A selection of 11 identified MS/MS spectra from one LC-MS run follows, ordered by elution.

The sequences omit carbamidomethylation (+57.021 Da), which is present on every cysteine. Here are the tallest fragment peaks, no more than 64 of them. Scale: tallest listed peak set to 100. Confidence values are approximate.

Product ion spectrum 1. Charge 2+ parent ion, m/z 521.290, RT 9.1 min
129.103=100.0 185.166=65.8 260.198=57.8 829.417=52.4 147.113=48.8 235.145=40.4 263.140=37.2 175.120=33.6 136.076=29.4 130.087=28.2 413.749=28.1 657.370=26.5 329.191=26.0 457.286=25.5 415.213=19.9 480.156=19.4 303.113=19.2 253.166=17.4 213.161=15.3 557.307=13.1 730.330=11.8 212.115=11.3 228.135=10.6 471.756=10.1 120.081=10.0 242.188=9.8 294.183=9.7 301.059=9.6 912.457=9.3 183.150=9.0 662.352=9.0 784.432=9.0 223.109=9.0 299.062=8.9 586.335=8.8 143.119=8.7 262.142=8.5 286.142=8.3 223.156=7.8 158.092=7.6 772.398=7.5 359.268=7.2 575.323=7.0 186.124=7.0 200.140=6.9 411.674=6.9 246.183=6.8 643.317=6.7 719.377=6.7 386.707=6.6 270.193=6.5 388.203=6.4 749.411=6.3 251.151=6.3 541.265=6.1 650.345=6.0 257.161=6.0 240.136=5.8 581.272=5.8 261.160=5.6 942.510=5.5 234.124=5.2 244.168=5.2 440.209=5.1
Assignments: {"y1": 175.120, "y3": 329.191, "y4": 457.286, "y5": 586.335, "y6": 657.370, "y7": 772.398, "y7(2+)": 386.707, "y8": 829.417, "y8(2+)": 415.213, "y9": 942.510, "y9(2+)": 471.756, "b2": 213.161, "y1-NH3": 158.092, "a2": 185.166, "a3": 242.188, "int IGD": 286.142}
Rank 1: VIGDAEKPGR 99%

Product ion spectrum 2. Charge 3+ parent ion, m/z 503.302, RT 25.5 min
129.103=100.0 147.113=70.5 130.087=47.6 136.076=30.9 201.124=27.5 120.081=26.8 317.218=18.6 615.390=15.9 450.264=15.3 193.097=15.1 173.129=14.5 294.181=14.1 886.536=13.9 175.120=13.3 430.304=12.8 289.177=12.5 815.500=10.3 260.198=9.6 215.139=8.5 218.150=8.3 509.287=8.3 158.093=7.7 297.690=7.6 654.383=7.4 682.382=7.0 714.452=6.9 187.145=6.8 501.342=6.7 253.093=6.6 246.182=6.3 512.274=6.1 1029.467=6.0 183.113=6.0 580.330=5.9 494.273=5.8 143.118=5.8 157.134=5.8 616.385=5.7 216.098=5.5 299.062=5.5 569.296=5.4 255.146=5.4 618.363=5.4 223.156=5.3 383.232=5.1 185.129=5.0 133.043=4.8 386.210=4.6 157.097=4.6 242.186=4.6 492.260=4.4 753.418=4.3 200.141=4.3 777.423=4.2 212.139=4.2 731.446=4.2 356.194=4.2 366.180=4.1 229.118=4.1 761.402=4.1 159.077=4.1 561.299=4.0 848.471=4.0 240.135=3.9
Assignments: {"y1": 147.113, "y2": 260.198, "y3": 317.218, "y4": 430.304, "y5": 501.342, "y6": 615.390, "y7": 714.452, "y8": 815.500, "y9": 886.536, "b2(2+)": 129.103, "b4": 509.287, "b4(2+)": 255.146, "y1-NH3": 130.087, "y2-H2O": 242.186, "b4-NH3": 492.260, "b7-NH3": 777.423, "int IA-CO": 157.134, "int TV-CO": 173.129, "int TV-H2O": 183.113, "int IA": 185.129, "int TV": 201.124, "int DH": 253.093, "int NALG": 356.194, "int DHI": 366.180, "int KDHI": 494.273}
Rank 1: KKDHIATVNALGLK 99%

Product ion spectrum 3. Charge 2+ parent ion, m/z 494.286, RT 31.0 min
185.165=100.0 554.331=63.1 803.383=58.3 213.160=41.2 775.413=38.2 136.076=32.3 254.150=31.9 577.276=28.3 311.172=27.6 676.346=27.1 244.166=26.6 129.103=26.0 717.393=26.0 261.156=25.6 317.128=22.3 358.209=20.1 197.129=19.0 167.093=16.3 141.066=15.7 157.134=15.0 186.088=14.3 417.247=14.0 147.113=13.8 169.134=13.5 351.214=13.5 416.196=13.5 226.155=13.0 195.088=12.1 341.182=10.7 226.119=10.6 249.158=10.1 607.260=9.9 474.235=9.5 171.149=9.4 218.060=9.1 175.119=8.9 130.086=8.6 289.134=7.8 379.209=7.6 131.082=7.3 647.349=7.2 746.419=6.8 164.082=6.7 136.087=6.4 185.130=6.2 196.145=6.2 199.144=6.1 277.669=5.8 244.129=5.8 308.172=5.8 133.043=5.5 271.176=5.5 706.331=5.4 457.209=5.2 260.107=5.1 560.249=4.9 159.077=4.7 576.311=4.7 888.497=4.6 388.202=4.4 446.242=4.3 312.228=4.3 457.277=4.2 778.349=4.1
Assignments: {"y1": 147.113, "y2": 261.156, "y4": 417.247, "y5": 577.276, "y6": 676.346, "y7": 775.413, "y8": 888.497, "b2": 213.160, "b3": 312.228, "y1-H2O": 129.103, "y1-NH3": 130.086, "y2-NH3": 244.129, "y5-NH3": 560.249, "a2": 185.165, "int VCG": 317.128, "int VVCG": 416.196, "immonium C(cam)": 133.043}
Rank 1: VIVVCGVNK 99%

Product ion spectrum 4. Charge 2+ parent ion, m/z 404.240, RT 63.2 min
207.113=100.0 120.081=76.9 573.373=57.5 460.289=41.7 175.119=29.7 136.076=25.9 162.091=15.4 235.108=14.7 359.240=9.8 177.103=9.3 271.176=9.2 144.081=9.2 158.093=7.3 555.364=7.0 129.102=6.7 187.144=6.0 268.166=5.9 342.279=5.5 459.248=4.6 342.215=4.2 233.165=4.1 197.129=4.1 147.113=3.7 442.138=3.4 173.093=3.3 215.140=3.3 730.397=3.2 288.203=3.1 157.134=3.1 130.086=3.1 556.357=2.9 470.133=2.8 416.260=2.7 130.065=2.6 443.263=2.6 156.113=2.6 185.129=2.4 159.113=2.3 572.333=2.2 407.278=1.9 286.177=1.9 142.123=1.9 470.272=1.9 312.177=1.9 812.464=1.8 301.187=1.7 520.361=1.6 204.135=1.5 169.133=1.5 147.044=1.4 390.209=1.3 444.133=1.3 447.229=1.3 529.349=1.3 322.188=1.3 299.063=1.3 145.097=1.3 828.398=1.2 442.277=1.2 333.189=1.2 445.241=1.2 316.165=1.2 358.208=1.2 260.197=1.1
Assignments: {"y1": 175.119, "y2": 288.203, "y3": 359.240, "y4": 460.289, "y5": 573.373, "b2": 235.108, "y1-NH3": 158.093, "y2-NH3": 271.176, "y3-NH3": 342.215, "y4-H2O": 442.277, "y4-NH3": 443.263, "y5-H2O": 555.364, "a2": 207.113, "int TA-CO": 145.097, "int AL-CO": 157.134, "int TA": 173.093, "int AL": 185.129, "int LT-CO": 187.144, "int LT-H2O": 197.129, "int LT": 215.140, "int LTA-H2O": 268.166, "int LTA": 286.177, "immonium F": 120.081}
Rank 1: SFLTALR 99%

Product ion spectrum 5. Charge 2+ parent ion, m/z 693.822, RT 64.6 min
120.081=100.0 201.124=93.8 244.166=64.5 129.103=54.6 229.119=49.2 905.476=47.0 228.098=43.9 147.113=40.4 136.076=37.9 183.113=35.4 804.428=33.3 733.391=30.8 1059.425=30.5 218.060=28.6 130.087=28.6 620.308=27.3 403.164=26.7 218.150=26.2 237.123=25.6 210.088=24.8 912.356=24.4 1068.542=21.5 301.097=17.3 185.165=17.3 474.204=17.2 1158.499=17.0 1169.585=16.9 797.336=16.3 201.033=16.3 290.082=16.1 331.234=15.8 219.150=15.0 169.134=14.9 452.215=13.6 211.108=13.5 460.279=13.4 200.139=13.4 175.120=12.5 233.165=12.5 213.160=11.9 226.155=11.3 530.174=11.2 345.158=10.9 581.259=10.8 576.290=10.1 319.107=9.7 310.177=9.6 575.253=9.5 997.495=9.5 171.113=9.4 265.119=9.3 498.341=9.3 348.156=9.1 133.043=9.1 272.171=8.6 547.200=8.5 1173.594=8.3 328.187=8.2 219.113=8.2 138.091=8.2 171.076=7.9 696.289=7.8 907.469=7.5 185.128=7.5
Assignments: {"y1": 147.113, "y2": 218.150, "y3": 331.234, "y4": 460.279, "y5": 620.308, "y6": 733.391, "y7": 804.428, "y8": 905.476, "y9": 1068.542, "y10": 1169.585, "b2": 218.060, "b3": 319.107, "y1-H2O": 129.103, "y1-NH3": 130.087, "y2-H2O": 200.139, "y2-NH3": 201.124, "y10-H2O(2+)": 576.290, "b3-H2O": 301.097, "int ALC": 345.158, "int LCE": 403.164, "int ALCE": 474.204, "immonium C(cam)": 133.043, "immonium Y": 136.076}
Rank 1: GCTYTALCEIAK 99%

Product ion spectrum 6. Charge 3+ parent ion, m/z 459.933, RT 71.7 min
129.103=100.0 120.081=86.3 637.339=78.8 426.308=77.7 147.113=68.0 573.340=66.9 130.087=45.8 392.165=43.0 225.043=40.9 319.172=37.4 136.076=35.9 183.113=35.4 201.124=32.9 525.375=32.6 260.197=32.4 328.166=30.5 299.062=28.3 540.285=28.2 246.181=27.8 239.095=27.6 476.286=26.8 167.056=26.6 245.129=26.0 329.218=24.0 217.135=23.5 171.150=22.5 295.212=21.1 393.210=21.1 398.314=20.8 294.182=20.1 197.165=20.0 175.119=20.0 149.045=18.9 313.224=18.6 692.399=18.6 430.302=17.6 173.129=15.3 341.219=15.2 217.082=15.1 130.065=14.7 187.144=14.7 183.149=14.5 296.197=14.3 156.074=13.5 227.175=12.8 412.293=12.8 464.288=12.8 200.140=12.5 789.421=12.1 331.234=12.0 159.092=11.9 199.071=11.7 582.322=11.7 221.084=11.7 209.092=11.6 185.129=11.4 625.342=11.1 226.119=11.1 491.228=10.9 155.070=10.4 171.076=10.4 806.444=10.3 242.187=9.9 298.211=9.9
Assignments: {"y1": 147.113, "y2": 246.181, "y4": 540.285, "y5": 637.339, "y5(2+)": 319.172, "y11(2+)": 625.342, "b2": 200.140, "b3": 313.224, "b4": 426.308, "b5": 525.375, "y1-H2O": 129.103, "y1-NH3": 130.087, "y3-CH4SO": 329.218, "y4-CH4SO": 476.286, "y5-CH4SO": 573.340, "b2-NH3": 183.113, "b3-H2O": 295.212, "b3-NH3": 296.197, "a4": 398.314, "int ALI": 298.211, "int PFM[+15.9949]": 392.165, "immonium F": 120.081}
Rank 1: KALIVTDPFM[+15.9949]VK 99%

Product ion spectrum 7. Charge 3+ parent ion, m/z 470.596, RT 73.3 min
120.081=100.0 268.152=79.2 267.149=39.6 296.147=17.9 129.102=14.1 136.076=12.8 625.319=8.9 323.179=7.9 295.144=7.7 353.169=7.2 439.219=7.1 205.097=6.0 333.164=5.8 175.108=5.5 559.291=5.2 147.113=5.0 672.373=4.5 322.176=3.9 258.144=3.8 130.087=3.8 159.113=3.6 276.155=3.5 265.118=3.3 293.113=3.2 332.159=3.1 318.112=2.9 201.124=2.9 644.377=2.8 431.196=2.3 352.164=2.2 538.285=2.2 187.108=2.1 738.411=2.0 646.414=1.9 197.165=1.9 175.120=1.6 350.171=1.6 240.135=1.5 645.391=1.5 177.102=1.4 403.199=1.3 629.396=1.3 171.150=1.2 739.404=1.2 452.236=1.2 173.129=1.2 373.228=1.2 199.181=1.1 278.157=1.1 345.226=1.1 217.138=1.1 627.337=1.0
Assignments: {"y1": 147.113, "y2": 276.155, "y3": 439.219, "y4": 538.285, "y5": 625.319, "y6": 738.411, "b3": 373.228, "b5": 559.291, "b6": 672.373, "y1-H2O": 129.102, "y1-NH3": 130.087, "y2-H2O": 258.144, "a3": 345.226, "a6": 644.377, "immonium Y": 136.076}
Rank 1: KLMGEIISVYEK 90%

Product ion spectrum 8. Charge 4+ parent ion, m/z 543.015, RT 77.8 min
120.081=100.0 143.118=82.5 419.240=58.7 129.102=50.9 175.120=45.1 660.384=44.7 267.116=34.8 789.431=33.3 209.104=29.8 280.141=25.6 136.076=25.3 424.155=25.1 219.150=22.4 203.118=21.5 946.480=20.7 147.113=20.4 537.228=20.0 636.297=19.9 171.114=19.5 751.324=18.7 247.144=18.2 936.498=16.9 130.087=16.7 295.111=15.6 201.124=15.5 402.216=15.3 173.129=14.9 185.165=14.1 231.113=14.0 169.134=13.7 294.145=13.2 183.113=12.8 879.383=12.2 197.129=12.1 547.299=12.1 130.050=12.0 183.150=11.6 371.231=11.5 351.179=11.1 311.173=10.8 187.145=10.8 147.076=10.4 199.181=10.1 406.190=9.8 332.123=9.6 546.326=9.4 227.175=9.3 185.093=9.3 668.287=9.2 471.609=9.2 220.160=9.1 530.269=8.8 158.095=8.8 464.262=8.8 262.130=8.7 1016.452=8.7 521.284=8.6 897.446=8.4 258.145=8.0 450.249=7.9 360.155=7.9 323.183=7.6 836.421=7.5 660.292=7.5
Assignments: {"y1": 175.120, "y3": 406.190, "y4": 537.228, "y5": 636.297, "y6": 751.324, "y7": 879.383, "y8": 1016.452, "y11(2+)": 668.287, "b2": 171.114, "b5": 450.249, "b6": 521.284, "y1-NH3": 158.095, "a2": 143.118, "int AAH": 280.141, "int AAHA": 351.179, "immonium F": 120.081}
Rank 1: AVAAHALSIFGDHQDVMACR 99%

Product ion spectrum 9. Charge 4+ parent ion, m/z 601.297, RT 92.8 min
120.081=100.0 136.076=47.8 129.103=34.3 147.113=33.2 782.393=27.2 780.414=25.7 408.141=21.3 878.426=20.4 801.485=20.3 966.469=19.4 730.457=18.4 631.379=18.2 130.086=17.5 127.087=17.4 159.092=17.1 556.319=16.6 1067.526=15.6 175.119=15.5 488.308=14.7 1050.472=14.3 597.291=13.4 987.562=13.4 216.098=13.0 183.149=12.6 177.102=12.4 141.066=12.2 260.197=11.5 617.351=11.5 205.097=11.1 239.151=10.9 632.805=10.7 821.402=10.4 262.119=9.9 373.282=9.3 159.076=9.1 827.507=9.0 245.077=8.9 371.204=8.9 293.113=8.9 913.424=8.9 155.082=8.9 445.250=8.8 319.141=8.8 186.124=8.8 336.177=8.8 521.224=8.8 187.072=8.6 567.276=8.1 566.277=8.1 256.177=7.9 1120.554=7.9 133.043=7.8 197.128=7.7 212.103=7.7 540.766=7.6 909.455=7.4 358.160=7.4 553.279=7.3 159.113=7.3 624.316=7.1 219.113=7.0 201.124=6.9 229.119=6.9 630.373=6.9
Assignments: {"y1": 147.113, "y2": 260.197, "y3": 373.282, "y4": 488.308, "y5": 617.351, "y6": 780.414, "y7": 909.455, "y8": 966.469, "y9": 1067.526, "b2": 256.177, "b3": 371.204, "b5": 556.319, "b6(2+)": 336.177, "b11(2+)": 597.291, "b12(2+)": 632.805, "y1-H2O": 129.103, "y1-NH3": 130.086, "y10-H2O": 1120.554, "b2-NH3": 239.151, "b3-H2O(2+)": 177.102, "int TG-H2O": 141.066, "int TG": 159.076, "int GK": 186.124, "int GE": 187.072, "int DL-CO": 201.124, "int GF": 205.097, "int DL": 229.119, "int ED": 245.077, "int FN": 262.119, "int EY": 293.113, "int GFN": 319.141, "int EDL": 358.160, "int YED": 408.141, "int YEDL": 521.224, "immonium F": 120.081, "immonium Y": 136.076}
Rank 1: VRDGKDGFGFNAATGEYEDLIK 99%

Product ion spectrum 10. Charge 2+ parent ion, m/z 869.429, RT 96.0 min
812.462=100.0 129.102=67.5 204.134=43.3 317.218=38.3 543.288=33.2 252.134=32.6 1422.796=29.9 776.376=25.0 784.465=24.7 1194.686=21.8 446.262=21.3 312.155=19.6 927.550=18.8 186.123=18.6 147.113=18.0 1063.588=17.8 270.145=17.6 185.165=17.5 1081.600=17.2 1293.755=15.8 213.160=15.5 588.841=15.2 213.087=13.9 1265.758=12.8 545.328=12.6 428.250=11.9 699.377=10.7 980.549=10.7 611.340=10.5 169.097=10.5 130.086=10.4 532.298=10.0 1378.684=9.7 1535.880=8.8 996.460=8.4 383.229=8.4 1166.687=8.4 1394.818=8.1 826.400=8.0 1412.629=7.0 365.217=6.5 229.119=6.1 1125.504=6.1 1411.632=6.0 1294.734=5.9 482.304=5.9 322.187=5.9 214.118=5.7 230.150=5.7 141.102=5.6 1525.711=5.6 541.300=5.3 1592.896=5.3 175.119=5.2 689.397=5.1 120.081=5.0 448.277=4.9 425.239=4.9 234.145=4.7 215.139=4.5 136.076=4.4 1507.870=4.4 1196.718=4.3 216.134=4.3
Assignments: {"y1": 175.119, "y2": 322.187, "y6": 776.376, "y8": 996.460, "y9": 1125.504, "y13": 1525.711, "b2": 213.160, "a2": 185.165, "immonium F": 120.081, "immonium Y": 136.076}
Rank 1: IVIGTEEGYPPMEFR 90%

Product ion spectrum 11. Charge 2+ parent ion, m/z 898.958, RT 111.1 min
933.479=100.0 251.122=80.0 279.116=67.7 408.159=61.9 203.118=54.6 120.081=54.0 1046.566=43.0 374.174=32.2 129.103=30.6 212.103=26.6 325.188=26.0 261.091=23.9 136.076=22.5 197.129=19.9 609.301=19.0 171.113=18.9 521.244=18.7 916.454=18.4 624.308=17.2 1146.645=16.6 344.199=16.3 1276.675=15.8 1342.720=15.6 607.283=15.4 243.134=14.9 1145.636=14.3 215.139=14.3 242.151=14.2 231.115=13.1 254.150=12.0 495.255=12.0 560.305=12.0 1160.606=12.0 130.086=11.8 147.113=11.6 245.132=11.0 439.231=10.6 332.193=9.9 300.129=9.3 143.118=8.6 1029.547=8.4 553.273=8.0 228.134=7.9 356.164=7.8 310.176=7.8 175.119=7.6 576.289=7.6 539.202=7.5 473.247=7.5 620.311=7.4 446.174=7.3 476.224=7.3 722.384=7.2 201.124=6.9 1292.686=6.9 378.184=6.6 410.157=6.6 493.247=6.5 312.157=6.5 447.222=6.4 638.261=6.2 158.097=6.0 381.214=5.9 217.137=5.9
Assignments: {"y1": 147.113, "y2": 310.176, "y3": 381.214, "y4": 495.255, "y5": 609.301, "y6": 722.384, "y8": 933.479, "y9": 1046.566, "y10": 1145.636, "y11": 1276.675, "b2": 279.116, "b3": 408.159, "b4": 521.244, "y1-H2O": 129.103, "y1-NH3": 130.086, "y8-NH3": 916.454, "y9-NH3": 1029.547, "a2": 251.122, "a4": 493.247, "int PN": 212.103, "int EI-CO": 215.139, "int IM-CO": 217.137, "int NI": 228.134, "int MV": 231.115, "int EI": 243.134, "int IM": 245.132, "int ME": 261.091, "int NNA": 300.129, "int LPN": 325.188, "int IMV": 344.199, "int MEI-H2O": 356.164, "int MEI": 374.174, "int PNIN": 439.231, "int EIMV": 473.247, "int PNINN": 553.273, "int PNINNA": 624.308, "immonium F": 120.081, "immonium Y": 136.076, "y10 isotope": 1146.645}
Rank 1: FMEIMVLPNINNAYK 99%

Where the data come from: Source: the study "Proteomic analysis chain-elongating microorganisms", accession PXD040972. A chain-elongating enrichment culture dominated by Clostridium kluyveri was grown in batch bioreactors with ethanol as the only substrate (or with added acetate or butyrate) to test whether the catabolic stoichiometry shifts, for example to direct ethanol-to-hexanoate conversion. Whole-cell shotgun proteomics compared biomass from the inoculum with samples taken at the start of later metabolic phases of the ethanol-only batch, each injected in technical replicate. Recorded for this sample: organism: Clostridium kluyveri-dominated enrichment culture; material: cell pellet; medium: mineral medium. Cleaved with trypsin. MS instrument: Q Exactive | fragmentation: HCD.